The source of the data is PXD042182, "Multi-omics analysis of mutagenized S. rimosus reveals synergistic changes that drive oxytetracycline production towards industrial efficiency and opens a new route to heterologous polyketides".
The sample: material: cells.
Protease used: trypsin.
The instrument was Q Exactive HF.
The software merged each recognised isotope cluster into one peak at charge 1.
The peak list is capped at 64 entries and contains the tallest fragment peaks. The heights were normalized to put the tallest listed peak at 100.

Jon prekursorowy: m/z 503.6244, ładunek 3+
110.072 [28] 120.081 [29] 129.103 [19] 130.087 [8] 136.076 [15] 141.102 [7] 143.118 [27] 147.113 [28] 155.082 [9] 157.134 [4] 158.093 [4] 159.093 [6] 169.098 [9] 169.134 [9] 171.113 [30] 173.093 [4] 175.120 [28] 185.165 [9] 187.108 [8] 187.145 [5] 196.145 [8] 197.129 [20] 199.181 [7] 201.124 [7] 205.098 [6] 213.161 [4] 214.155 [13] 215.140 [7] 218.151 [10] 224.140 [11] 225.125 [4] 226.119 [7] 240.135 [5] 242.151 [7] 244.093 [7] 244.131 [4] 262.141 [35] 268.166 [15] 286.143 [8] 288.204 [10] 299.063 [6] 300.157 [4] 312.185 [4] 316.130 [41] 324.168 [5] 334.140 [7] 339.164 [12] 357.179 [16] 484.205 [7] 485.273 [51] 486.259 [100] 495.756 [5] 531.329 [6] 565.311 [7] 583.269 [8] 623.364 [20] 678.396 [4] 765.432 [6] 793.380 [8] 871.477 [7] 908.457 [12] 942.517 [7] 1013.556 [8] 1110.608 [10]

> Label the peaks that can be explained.
Imm-H 110.072
Imm-F 120.081
y1-NH3 158.093
y1 175.120
a2 187.145
b2-H2O 197.129
b2 215.140
AAT-H2O internal 226.119
PAA internal 240.135
AAT internal 244.131
b3-H2O 268.166
y2 288.204
y5++ 312.185
y5 623.364
y7 871.477
y8 942.517
y9 1013.556
y10 1110.608

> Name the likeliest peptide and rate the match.
1. LTALPAATFPHTIR, 99%

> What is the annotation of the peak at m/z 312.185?
m/z 312.185 is y5++: the last 5 residues (PHTIR), charge 2+.